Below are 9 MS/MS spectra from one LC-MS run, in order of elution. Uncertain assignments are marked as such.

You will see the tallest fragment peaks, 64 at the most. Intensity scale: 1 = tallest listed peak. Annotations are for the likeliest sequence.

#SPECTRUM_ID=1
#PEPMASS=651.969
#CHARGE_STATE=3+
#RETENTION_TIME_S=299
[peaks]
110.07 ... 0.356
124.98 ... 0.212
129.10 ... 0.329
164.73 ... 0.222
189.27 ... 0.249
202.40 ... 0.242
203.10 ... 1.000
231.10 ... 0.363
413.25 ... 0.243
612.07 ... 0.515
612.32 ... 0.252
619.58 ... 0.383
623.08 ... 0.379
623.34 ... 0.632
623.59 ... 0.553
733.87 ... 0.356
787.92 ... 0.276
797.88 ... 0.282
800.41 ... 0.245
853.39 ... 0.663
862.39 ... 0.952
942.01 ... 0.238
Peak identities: no assignments
Best hit: none found

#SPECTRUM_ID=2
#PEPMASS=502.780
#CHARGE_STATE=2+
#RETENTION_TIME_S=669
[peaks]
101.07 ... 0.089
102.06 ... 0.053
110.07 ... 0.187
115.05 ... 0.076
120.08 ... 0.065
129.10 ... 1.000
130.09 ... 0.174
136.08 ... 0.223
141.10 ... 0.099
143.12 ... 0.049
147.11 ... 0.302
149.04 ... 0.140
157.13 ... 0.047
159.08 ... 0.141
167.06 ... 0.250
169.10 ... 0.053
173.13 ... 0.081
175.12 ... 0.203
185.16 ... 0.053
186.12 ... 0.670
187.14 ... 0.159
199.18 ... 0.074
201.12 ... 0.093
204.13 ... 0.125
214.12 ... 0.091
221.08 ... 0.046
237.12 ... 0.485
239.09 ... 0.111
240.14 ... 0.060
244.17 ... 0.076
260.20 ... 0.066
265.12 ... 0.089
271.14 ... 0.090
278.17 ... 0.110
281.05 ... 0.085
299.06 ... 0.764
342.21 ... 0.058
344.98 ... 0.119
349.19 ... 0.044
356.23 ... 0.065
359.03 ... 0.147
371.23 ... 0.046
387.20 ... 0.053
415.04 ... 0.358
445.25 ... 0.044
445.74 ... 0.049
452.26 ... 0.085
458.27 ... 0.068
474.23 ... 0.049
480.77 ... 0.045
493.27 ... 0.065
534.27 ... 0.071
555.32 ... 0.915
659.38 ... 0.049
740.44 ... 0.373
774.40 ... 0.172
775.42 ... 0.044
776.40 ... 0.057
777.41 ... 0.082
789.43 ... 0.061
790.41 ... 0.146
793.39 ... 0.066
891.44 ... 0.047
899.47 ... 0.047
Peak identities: 175.12 y(1) +R, 458.27 y(4) +PVS, 555.32 y(5) +P, 278.17 y(5)++, 342.21 y(6)++ +K, 740.44 y(7) +G, 452.26 y(8)++ +Y, 265.12 b(2) +TY, 237.12 a(2), 349.19 int YGK, 136.08 imm(Y)
Best hit: TYGKPPVSR - 95%
Matched intensity: 27%
Cleavages seen: 6 of 8

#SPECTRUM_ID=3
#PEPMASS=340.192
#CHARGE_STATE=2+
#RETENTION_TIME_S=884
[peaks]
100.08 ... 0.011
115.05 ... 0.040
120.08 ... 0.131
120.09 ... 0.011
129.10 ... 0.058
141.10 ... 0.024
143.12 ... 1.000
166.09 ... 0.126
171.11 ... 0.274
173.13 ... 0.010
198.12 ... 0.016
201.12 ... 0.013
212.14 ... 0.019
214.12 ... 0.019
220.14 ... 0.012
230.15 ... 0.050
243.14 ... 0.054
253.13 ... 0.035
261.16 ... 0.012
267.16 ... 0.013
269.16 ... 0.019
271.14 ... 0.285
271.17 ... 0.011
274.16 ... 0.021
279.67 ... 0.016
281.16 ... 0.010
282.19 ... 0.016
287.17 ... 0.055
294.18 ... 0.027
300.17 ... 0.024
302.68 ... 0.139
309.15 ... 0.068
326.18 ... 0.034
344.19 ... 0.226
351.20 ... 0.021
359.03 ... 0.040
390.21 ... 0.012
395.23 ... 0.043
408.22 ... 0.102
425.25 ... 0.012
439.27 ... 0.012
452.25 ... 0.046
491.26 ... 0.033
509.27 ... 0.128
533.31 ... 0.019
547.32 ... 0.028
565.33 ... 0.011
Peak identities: 294.18 y(2) +FK, 351.20 y(3) +G, 408.22 y(4) +G, 509.27 y(5) +T, 171.11 b(2) +GI, 129.10 y(1)-H2O, 390.21 y(4)-H2O, 491.26 y(5)-H2O, 302.68 y(6)-H2O++, 143.12 a(2), 115.05 int GG, 120.08 imm(F)
Best hit: GITGGFK - 60%

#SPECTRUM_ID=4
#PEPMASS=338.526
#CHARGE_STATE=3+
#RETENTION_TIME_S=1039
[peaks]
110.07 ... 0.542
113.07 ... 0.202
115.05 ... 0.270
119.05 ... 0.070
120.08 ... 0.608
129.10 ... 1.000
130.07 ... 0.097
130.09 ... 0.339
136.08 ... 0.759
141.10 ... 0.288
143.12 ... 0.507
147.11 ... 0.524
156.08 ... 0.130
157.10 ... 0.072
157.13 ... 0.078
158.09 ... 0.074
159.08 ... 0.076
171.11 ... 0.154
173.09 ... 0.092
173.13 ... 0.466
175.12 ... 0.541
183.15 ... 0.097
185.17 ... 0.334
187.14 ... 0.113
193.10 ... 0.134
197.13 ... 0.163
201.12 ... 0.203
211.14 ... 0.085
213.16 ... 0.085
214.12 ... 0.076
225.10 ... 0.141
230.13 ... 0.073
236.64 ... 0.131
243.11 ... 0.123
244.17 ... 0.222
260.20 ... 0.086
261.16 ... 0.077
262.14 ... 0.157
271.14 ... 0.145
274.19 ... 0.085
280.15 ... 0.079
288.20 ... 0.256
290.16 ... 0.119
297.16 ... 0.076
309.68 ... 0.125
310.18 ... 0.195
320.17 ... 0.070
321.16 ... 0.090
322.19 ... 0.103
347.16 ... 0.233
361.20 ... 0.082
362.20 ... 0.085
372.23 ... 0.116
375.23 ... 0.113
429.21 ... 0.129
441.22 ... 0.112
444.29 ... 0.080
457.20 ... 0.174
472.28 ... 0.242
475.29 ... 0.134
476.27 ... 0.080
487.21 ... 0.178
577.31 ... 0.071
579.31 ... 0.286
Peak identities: 147.11 y(1) +K, 260.20 y(2) +L, 472.28 y(4) +PD, 236.64 y(4)++, 213.16 b(2) +VL, 129.10 y(1)-H2O, 130.09 y(1)-NH3, 185.17 a(2)
Best hit: VLQNSPDLK - 95%
Matched intensity: 22%
Cleavages seen: 4 of 8

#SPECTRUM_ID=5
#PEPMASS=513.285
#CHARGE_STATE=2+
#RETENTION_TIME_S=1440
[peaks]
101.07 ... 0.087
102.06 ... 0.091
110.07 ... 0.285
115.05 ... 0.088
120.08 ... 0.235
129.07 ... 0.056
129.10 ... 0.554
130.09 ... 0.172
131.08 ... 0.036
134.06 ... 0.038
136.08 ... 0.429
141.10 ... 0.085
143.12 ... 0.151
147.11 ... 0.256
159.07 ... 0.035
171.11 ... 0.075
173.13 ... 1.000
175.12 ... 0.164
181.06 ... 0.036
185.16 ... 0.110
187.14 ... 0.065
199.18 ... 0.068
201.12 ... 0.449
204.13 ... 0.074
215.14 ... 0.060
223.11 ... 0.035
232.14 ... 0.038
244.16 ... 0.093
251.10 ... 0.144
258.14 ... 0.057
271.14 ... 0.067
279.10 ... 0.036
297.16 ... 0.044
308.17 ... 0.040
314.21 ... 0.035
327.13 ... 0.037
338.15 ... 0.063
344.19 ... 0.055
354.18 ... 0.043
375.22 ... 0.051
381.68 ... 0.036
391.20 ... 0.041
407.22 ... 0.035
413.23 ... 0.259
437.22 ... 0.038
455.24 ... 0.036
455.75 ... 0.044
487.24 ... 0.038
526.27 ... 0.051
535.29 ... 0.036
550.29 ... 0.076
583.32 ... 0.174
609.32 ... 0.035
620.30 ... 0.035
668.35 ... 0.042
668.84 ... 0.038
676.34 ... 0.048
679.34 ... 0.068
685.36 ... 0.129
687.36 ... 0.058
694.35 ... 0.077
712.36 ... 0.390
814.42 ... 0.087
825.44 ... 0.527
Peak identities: 147.11 y(1) +K, 375.22 y(3) +VE, 583.32 y(5) +AH, 712.36 y(6) +E, 825.44 y(7) +I, 413.23 y(7)++, 201.12 b(2) +SL, 314.21 b(3) +I, 129.10 y(1)-H2O, 130.09 y(1)-NH3, 258.14 y(2)-H2O, 694.35 y(6)-H2O, 173.13 a(2), 308.17 int AHV, 338.15 int EAH, 437.22 int EAHV, 102.06 imm(E), 110.07 imm(H)
Best hit: SLIEAHVEK - 75%

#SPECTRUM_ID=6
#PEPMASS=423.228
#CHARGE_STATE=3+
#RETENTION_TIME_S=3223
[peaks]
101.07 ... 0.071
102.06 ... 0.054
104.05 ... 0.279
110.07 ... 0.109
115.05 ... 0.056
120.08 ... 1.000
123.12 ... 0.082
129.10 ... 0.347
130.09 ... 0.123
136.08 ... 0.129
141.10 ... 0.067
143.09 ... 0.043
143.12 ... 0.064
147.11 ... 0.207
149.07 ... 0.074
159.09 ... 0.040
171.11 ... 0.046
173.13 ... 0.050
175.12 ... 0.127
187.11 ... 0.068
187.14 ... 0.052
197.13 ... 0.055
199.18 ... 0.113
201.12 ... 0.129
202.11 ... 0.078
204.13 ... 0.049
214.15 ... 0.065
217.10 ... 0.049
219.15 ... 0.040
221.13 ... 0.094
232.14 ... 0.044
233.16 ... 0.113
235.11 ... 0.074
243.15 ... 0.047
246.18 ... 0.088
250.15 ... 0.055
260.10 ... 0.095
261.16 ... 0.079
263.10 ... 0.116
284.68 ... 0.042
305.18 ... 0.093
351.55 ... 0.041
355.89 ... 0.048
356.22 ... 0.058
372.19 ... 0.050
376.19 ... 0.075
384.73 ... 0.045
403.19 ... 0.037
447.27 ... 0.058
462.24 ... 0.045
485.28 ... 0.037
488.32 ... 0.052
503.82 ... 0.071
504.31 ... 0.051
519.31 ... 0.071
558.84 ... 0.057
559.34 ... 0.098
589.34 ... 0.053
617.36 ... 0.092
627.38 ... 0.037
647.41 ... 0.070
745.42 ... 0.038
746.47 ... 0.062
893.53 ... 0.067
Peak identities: 147.11 y(1) +K, 246.18 y(2) +V, 488.32 y(3) +K[+114.0429], 617.36 y(4) +E, 745.42 y(5) +Q, 263.10 b(2) +FD, 376.19 b(3) +I, 129.10 y(1)-H2O, 130.09 y(1)-NH3, 235.11 a(2), 101.07 imm(Q), 102.06 imm(E), 120.08 imm(F)
Best hit: FDIFQEK[+114.0429]VK - 95%
Matched intensity: 39%
Cleavages seen: 7 of 8

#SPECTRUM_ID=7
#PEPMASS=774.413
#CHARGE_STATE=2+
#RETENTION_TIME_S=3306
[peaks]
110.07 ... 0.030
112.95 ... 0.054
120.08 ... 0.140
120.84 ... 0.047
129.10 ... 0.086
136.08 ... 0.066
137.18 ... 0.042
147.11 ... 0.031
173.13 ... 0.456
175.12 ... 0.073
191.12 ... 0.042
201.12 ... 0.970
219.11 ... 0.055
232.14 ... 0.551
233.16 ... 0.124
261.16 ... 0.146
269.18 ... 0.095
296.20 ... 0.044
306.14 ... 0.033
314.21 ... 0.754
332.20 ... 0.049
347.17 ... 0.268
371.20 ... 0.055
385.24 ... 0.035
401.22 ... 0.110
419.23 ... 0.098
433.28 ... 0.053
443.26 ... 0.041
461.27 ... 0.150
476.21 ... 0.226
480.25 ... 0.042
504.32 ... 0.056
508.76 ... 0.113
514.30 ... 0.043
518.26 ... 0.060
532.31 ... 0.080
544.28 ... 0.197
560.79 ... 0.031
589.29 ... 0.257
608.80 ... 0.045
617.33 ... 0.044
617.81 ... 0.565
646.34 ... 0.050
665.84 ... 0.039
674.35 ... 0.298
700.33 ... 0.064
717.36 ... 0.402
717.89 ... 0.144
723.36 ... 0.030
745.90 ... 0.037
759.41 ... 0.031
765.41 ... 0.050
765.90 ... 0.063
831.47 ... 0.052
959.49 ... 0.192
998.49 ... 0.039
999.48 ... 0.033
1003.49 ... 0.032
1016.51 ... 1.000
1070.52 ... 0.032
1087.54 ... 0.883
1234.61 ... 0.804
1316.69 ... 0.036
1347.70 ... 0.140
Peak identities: no assignments
Best hit: none found

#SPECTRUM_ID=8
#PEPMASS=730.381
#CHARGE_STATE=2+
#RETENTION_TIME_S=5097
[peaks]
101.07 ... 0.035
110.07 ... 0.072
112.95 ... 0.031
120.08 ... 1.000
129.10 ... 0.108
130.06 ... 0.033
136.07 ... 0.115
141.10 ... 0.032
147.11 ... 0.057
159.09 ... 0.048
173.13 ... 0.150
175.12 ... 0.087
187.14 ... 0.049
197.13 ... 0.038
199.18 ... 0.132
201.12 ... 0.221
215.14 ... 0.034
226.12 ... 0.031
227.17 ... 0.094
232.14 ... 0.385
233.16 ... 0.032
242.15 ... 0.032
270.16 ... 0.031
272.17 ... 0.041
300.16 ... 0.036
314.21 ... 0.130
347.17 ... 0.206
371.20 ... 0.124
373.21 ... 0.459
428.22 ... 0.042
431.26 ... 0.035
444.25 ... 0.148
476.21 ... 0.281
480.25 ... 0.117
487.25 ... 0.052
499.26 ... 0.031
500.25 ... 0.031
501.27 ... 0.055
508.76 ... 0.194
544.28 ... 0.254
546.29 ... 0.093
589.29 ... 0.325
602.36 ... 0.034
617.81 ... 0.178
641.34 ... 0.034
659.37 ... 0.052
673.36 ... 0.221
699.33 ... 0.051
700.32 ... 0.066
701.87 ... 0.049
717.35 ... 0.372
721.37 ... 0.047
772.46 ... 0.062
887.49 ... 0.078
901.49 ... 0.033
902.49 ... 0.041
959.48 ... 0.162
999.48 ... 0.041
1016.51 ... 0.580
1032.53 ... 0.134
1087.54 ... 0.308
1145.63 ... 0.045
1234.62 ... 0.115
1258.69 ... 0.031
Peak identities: no assignments
Best hit: no reliable match

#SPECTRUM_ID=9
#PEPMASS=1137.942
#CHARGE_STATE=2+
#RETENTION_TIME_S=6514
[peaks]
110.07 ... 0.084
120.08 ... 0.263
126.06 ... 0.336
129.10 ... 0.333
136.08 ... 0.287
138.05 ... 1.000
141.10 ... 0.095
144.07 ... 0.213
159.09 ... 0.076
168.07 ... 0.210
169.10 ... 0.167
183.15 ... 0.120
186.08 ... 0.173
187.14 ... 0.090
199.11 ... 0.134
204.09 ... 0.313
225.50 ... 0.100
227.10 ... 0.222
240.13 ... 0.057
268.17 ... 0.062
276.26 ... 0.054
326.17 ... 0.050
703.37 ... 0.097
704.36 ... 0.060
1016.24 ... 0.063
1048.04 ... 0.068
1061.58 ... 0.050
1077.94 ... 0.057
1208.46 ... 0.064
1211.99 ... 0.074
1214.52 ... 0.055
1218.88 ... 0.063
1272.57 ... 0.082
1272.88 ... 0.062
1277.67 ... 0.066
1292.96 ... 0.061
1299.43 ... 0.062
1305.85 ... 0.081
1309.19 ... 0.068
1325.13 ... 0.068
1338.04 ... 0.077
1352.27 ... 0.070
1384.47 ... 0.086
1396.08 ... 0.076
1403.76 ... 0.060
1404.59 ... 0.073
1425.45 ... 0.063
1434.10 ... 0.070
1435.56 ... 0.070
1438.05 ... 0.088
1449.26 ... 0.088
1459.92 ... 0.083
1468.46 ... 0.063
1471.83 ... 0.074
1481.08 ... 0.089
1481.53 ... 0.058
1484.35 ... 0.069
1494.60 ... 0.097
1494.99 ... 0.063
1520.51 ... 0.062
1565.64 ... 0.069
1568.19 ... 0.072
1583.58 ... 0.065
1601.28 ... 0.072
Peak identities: no assignments
Best hit: no reliable match

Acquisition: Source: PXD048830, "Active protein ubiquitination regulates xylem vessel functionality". The biological source of the sample is Arabidopsis thaliana. Sample details: material: seedling; treatment: dexamethasone (DEX); dose: 10 uM; time: 6 h; medium: Murashige and Skoog medium; extract: ubiquitin remnant (K-ε-GG) peptide immunoprecipitation. Proteins were cut into peptides with trypsin. Data were collected with HCD fragmentation on Q Exactive Plus.